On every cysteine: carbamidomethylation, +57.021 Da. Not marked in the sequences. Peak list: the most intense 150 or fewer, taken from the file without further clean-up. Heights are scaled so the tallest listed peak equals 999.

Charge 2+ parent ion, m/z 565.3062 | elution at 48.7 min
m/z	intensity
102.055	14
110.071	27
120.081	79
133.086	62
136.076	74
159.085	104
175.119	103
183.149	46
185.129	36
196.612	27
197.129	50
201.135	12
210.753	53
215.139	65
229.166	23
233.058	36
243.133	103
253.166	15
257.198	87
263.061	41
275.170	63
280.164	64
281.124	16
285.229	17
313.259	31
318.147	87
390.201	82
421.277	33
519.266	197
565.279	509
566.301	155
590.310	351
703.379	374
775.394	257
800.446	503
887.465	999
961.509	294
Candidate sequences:
  LESPLAALCR (confident)
PTMs: only the fixed ones; Chemical formula: C48H84N14O15S; Neutral mass: 1128.598 Da; Order taken from the database: L1-E2, A7-C9
Peak identities:
| m/z | ion |
|---|---|
| 102.055 | immonium E |
| 175.119 | y1 |
| 185.129 | int LA |
| 215.139 | a2 |
| 243.133 | b2 |
| 519.266 | y4 |
| 590.310 | y5 |
| 703.379 | y6 |
| 800.446 | y7 |
| 887.465 | y8 |

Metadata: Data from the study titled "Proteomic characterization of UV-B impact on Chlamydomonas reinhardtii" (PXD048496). Organism(s): Chlamydomonas reinhardtii. The sample: material: cells, membrane-enriched pellet; treatment: UV-B; time: 16 h; medium: High Salt Medium. Proteins were digested with trypsin. Spectra from Q Exactive HF.